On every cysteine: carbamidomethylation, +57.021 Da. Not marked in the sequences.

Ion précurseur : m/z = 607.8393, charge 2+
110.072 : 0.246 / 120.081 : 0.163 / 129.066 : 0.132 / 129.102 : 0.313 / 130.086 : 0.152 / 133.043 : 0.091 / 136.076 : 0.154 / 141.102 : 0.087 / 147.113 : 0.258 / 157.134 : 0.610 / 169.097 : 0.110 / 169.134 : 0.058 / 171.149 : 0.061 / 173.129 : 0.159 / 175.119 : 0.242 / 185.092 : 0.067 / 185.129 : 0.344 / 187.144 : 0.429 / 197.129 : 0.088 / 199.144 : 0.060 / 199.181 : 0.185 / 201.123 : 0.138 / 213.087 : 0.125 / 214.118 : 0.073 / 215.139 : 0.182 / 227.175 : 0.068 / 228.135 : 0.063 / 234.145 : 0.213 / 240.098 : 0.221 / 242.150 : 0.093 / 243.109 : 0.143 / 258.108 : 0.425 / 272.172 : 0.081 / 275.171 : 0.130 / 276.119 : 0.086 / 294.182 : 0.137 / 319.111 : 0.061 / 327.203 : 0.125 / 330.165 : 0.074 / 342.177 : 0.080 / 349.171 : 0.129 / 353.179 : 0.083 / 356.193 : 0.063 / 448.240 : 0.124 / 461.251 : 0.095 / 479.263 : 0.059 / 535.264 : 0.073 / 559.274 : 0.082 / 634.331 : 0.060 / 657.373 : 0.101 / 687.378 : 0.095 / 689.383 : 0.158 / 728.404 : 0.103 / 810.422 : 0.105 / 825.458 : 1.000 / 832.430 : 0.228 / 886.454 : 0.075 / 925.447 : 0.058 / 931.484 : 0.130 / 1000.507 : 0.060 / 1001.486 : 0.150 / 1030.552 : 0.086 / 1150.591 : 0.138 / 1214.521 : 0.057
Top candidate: AIVNQIQVDSK
Reliability: 0.99
Other candidates: none
Mods: none | Precursor mass error: -2.1 ppm | Cleavages seen: 7 of 10
Marked peaks:
110.072 : 0.246 ? / 120.081 : 0.163 ? / 129.066 : 0.132 ? / 129.102 : 0.313 y(1)-H2O / 130.086 : 0.152 y(1)-NH3 / 133.043 : 0.091 ? / 136.076 : 0.154 ? / 141.102 : 0.087 ? / 147.113 : 0.258 y(1) / 157.134 : 0.610 a(2) / 169.097 : 0.110 ? / 169.134 : 0.058 ? / 171.149 : 0.061 ? / 173.129 : 0.159 ? / 175.119 : 0.242 ? / 185.092 : 0.067 ? / 185.129 : 0.344 b(2) / 187.144 : 0.429 ? / 197.129 : 0.088 ? / 199.144 : 0.060 ? / 199.181 : 0.185 ? / 201.123 : 0.138 ? / 213.087 : 0.125 ? / 214.118 : 0.073 ? / 215.139 : 0.182 ? / 227.175 : 0.068 ? / 228.135 : 0.063 ? / 234.145 : 0.213 y(2) / 240.098 : 0.221 ? / 242.150 : 0.093 ? / 243.109 : 0.143 ? / 258.108 : 0.425 ? / 272.172 : 0.081 ? / 275.171 : 0.130 ? / 276.119 : 0.086 ? / 294.182 : 0.137 ? / 319.111 : 0.061 ? / 327.203 : 0.125 int IVN / 330.165 : 0.074 ? / 342.177 : 0.080 int VNQ / 349.171 : 0.129 y(3) / 353.179 : 0.083 ? / 356.193 : 0.063 int NQI / 448.240 : 0.124 y(4) / 461.251 : 0.095 ? / 479.263 : 0.059 ? / 535.264 : 0.073 ? / 559.274 : 0.082 y(5)-NH3 / 634.331 : 0.060 ? / 657.373 : 0.101 ? / 687.378 : 0.095 ? / 689.383 : 0.158 y(6) / 728.404 : 0.103 ? / 810.422 : 0.105 ? / 825.458 : 1.000 ? / 832.430 : 0.228 ? / 886.454 : 0.075 ? / 925.447 : 0.058 ? / 931.484 : 0.130 y(8) / 1000.507 : 0.060 ? / 1001.486 : 0.150 ? / 1030.552 : 0.086 y(9) / 1150.591 : 0.138 ? / 1214.521 : 0.057 ?

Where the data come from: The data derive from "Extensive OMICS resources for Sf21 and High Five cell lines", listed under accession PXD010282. The study covers Spodoptera frugiperda and Trichoplusia ni. Digest: trypsin. Fragment m/z values are singly charged equivalents where a charge could be assigned, and as recorded otherwise.